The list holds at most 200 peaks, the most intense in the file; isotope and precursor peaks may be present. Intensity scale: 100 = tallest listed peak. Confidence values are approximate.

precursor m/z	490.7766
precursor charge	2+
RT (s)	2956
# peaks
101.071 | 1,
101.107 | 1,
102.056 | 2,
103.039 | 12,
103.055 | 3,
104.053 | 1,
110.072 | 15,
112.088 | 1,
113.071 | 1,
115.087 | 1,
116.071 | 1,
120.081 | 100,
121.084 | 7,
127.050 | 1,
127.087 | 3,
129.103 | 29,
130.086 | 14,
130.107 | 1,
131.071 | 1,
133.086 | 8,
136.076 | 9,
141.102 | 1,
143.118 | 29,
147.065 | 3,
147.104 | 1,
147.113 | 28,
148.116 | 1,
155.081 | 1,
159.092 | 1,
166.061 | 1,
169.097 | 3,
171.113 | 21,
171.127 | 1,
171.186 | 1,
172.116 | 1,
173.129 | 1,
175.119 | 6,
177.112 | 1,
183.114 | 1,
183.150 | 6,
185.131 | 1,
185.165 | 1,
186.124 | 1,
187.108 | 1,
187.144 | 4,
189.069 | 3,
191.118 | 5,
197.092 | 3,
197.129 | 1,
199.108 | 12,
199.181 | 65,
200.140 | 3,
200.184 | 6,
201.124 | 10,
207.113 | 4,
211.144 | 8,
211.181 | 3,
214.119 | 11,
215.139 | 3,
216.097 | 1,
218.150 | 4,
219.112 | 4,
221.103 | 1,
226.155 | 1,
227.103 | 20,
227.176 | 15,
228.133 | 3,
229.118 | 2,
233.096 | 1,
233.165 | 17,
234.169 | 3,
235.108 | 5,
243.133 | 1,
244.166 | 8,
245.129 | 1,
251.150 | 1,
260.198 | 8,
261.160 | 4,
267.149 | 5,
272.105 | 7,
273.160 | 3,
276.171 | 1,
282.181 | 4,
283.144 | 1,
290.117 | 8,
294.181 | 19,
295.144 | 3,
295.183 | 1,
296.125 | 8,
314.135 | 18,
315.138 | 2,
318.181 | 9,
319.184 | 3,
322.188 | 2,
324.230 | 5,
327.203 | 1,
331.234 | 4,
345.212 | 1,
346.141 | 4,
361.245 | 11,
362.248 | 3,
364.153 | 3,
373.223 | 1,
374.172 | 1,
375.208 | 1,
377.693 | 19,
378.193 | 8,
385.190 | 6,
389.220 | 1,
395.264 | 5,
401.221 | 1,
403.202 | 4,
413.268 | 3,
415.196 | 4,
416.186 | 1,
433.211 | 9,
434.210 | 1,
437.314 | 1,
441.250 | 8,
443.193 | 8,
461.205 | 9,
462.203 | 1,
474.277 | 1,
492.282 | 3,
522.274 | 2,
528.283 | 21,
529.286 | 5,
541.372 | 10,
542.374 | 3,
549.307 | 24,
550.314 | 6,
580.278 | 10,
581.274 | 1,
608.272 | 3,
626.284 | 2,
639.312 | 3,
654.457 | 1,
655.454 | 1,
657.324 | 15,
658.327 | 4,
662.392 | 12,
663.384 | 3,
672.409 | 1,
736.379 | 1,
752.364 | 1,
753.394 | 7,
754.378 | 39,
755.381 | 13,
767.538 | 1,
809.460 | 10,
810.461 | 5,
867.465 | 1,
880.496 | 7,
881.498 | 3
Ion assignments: 101.107 [imm K], 102.056 [imm E], 120.081 [imm F], 121.084 [imm F isotope], 129.103 [y1-H2O], 130.086 [y1-NH3], 130.107 [y1-H2O isotope], 147.113 [y1], 148.116 [y1 isotope], 199.181 [a2], 200.184 [a2 isotope], 227.176 [b2], 276.171 [y2-H2O], 294.181 [y2], 295.183 [y2 isotope], 296.125 [int(PES-H2O)], 314.135 [int(PES)], 315.138 [int(PES) isotope], 324.230 [b3], 346.141 [int(ESF-H2O)], 364.153 [int(ESF)], 377.693 [y6++], 378.193 [y6++ isotope], 441.250 [y3], 461.205 [int(PESF)], 528.283 [y4], 529.286 [y4 isotope], 608.272 [int(PESFF)], 639.312 [y5-H2O], 657.324 [y5], 658.327 [y5 isotope], 754.378 [y6], 755.381 [y6 isotope], 867.465 [y7]
Hits:
1. ILPESFFK, 0.99
Elemental formula: C49H73N9O12
Theoretical neutral mass: 979.5379 Da
Precursor error: +0.8 ppm
Matched intensity: 48%
Backbone bonds with an ion: 7 of 7
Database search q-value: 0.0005
From protein: WW domain-containing transcription regulator protein 1 (WWTR1, Q9GZV5)
Residues: 47-54
Residues the ladder does not order: none

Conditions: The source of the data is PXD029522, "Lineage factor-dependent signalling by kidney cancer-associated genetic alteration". Species sampled: Homo sapiens. The sample: material: cells; health: clear cell renal cell carcinoma; treatment: anti-PAX8 pull-down. The proteins underwent trypsin digestion. Instrument = Q Exactive; fragmentation = HCD.